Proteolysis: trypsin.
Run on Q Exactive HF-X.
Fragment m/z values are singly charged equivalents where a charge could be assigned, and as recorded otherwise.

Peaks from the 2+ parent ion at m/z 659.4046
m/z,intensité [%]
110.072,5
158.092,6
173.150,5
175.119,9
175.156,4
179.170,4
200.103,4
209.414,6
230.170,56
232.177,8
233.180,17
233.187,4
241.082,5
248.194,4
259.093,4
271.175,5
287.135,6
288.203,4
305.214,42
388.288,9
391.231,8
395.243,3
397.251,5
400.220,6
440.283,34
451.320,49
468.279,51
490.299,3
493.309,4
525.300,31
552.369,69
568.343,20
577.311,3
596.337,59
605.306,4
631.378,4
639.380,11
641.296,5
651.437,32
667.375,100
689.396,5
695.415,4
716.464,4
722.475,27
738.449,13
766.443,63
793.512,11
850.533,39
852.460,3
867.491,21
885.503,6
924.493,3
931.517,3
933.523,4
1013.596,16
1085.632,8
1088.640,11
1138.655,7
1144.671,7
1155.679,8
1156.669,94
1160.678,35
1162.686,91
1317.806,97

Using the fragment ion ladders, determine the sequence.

For precursor m/z 659.4046 and charge 2+: neutral mass 1316.795 Da.

For the y series, read from the C-terminus and start from water plus a proton (19.018):
y1 451.320: +432.302 = K(+304.21)
y2 552.369: +101.049 = T
y3 651.437: +99.068 = V
y4 722.475: +71.038 = A
y5 793.512: +71.037 = A
y6 850.533: +57.021 = G
Subtracting the last y ion from MH+: 467.27 = Y with the terminal +304.21

b series, read from the N-terminus, starting from a proton (1.007):
b1 468.279: +467.272 = Y with the terminal +304.21
b2 525.300: +57.021 = G
b3 596.337: +71.037 = A
b4 667.375: +71.038 = A
b5 766.443: +99.068 = V
b6 867.491: +101.048 = T
The whole peptide (MH+ - H2O) lies 432.30 above the last b ion, matching K(+304.21)

With a calculated mass of 1316.795 Da, [TMTpro]-YGAAVTK[TMTpro] is the matched peptide.

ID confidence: confident
Matched peaks: 200.103 is internal-GAA | 305.214 is tag ion | 440.283 is a1 | 451.320 is y1 | 468.279 is b1 | 525.300 is b2 | 552.369 is y2 | 568.343 is a3 | 596.337 is b3 | 639.380 is a4 | 651.437 is y3 | 667.375 is b4 | 722.475 is y4 | 738.449 is a5 | 766.443 is b5 | 793.512 is y5 | 850.533 is y6 | 867.491 is b6 | 1317.806 is p